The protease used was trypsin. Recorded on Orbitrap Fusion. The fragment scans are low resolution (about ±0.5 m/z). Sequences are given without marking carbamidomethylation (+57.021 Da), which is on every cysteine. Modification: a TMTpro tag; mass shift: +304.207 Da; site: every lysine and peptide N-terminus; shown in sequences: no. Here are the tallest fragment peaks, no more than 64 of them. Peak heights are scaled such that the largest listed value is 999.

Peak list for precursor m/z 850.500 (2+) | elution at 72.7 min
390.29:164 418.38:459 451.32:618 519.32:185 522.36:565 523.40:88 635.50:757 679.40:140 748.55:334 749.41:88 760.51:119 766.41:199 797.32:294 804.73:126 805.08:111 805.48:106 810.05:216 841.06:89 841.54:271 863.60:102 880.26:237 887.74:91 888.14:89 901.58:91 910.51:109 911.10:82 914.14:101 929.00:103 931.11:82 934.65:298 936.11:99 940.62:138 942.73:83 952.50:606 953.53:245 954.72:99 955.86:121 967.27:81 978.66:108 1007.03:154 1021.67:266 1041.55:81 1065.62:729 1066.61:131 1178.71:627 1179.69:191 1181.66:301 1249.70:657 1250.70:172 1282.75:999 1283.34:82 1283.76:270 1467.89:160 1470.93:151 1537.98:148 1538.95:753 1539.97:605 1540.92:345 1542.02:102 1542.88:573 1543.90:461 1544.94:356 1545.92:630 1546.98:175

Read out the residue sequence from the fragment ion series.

Precursor m/z 850.500, charge 2+, neutral mass 1698.985 Da.

Reading the y ions from the C-terminus, with water plus a proton (19.018) as the start:
y1 451.32: +432.30 = K(+304.21)
y2 522.36: +71.04 = A
y3 635.50: +113.14 = L/I
y4 748.55: +113.05 = L/I
y? 934.65: +186.10 = a gap that fits W, or A + D, or E + G, or S + V (order open)
y? 1021.67: +87.02 = S
y? 1181.66: +159.99 = C(+57.02)
y? 1282.75: +101.09 = T
Last y -> MH+ (whole peptide): 417.24 = L/I with the terminal +304.21

b-ion ladder, read starting at the N-terminus, from a single proton (1.007):
b1 418.38: +417.37 = L/I with the terminal +304.21
b2 519.32: +100.94 = T
b3 679.40: +160.08 = C(+57.02)
b4 766.41: +87.01 = S
b? 952.50: +186.09 = a gap that fits W, or A + D, or E + G, or S + V (order open)
b? 1065.62: +113.12 = L/I
b? 1178.71: +113.09 = L/I
b? 1249.70: +70.99 = A
Mass difference, last b ion to MH+ minus H2O: 432.28 = K(+304.21)

These steps get as far as LTCS(186.09 Da)LLAK, leaving the gaps open. Each L may be isoleucine.

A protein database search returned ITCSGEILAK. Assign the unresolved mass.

186.09: GE, 186.064 by calculation
Calculated mass 1698.984 Da; observed 1698.985 Da.

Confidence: 99%
Marked peaks:
- y1, 451.32
- y2, 522.36
- y3, 635.50
- y4, 748.55
- y6, 934.65
- y7, 1021.67
- y8, 1181.66
- y9, 1282.75
- b1, 418.38
- b2, 519.32
- b3, 679.40
- b4, 766.41
- b6, 952.50
- b7, 1065.62
- b8, 1178.71
- b9, 1249.70
- b5-H2O, 805.48
- a1, 390.29
- precursor-H2O++, 841.54
- y2 13C, 523.40
- y4 13C, 749.41
- b6 13C, 953.53
- b7 13C, 1066.61
- b8 13C, 1179.69
- b9 13C, 1250.70